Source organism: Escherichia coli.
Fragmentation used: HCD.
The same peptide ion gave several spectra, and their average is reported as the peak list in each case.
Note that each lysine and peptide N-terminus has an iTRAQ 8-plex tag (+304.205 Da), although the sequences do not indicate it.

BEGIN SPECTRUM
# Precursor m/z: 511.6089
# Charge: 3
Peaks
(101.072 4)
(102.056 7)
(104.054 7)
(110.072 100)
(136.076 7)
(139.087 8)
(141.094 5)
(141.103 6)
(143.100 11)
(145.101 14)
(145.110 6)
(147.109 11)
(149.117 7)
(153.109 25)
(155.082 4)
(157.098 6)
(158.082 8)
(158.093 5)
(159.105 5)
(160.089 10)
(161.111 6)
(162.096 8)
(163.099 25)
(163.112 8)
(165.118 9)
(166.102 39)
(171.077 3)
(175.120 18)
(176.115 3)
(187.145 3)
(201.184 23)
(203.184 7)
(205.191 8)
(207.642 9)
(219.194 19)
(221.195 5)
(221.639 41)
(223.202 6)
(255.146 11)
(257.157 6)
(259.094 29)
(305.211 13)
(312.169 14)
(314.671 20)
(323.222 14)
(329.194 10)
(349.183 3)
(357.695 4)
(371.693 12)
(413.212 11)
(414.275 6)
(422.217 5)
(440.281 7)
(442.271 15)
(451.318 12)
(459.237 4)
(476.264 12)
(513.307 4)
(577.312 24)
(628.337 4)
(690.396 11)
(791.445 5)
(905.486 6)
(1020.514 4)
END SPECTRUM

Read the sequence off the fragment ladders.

The neutral mass is 1531.805 Da for the 3+ precursor at m/z 511.6089.

y ladder as read from the C-terminus, with water plus a proton (19.018) as the base:
y1 175.120: +156.102 = R
y3 329.194: +154.074 = tentatively G + P, order unknown
y4 476.264: +147.070 = F
y5 577.312: +101.048 = T
y6 690.396: +113.084 = L/I
y7 791.445: +101.049 = T
y8 905.486: +114.041 = N
y9 1020.514: +115.028 = D
Last y -> MH+ (whole peptide): 512.30 = tentatively A + H, after taking off the terminal +304.21, order unknown

b ladder as read from the N-terminus, with a proton (1.007) as the base:
b1 442.271: +441.264 = H with the terminal +304.21
b2 513.307: +71.036 = A
b3 628.337: +115.030 = D

From these steps alone: HADNTLTF[gap 154.074]R. Any L could be I.

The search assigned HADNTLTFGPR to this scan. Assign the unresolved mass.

154.074 Da is GP, whose residues add up to 154.074.
Whole peptide: calculated 1531.805 Da, measured 1531.805.

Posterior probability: 99%
Annotation: imm. H 110.072; b1++ 221.639; y5+ 577.312; b3++ 314.671; y1+ 175.120; b1+ 442.271; y3-NH3+ 312.169; tag ion 305.211; y4+ 476.264; b4++ 371.693; y2-NH3+ 255.146; y6+ 690.396; b5-H2O++ 413.212; y3+ 329.194; b2++ 257.157; a1+ 414.275; y8+ 905.486; y1-NH3+ 158.093; y7+ 791.445; b5++ 422.217; y9+ 1020.514; b2+ 513.307; y4-NH3+ 459.237; b3+ 628.337; internal GP 155.082